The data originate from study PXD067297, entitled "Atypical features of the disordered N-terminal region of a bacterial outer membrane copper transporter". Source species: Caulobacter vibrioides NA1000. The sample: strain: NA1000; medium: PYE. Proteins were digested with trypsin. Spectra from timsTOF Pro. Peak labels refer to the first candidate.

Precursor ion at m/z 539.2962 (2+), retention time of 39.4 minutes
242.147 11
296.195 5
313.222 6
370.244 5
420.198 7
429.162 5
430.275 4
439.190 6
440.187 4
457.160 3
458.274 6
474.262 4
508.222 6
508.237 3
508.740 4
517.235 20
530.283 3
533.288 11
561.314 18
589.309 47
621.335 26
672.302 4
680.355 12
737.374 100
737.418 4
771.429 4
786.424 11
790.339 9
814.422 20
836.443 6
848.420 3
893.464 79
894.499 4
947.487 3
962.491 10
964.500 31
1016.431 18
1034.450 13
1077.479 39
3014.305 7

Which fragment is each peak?
420.198  y3
533.288  y4
680.355  y5
737.374  y6
836.443  y7
893.464  y8
964.500  y9
242.147  b3

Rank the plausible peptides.
IAGVGFINMR
Confidence in the match: 99%